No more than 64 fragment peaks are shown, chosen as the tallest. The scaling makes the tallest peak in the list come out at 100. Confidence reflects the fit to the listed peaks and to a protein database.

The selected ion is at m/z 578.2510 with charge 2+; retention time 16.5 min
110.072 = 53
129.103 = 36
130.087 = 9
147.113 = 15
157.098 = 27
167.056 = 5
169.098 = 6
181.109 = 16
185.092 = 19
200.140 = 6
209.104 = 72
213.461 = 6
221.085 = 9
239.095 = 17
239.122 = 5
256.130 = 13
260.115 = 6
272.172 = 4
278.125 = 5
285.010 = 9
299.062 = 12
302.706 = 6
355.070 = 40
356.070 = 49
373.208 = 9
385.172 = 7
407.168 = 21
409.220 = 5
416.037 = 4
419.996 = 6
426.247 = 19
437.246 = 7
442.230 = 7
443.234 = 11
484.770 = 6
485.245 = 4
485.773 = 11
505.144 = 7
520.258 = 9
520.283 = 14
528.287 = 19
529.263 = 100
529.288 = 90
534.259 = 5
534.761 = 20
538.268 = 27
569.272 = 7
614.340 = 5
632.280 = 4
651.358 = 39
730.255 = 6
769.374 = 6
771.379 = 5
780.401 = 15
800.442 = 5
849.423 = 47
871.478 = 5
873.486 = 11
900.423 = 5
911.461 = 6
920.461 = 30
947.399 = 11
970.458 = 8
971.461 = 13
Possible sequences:
#1 HAS[+79.9663]EPQPGPR (confidence 0.99)
Molecular formula: C45H71N16O18P
Backbone bonds with an ion: 5 of 9
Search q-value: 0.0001
Taxon: Homo sapiens
Stretches of unproven order: H1-A2, P5-Q6, P7-G8, P9-R10
Peaks accounted for: 110.072 (imm H), 181.109 (a2), 209.104 (b2), 272.172 (y2), 278.125 (b3-98), 407.168 (b4-98), 409.220 (y4-17), 426.247 (y4), 505.144 (b4), 529.263 (precursor-98(2+)), 632.280 (b6-98), 651.358 (y6), 730.255 (b6), 780.401 (y7), 849.423 (y8-98), 920.461 (y9-98), 947.399 (y8)

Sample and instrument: Source species: Homo sapiens. Conditions of this sample: material: brain tissue, hippocampal formation; clinical group: Alzheimer's disease (Braak stage III-IV); extract: Fe(III)-IMAC phosphopeptide enrichment. Proteolytic enzyme: trypsin. MS/MS on Q Exactive HF, fragmentation by HCD.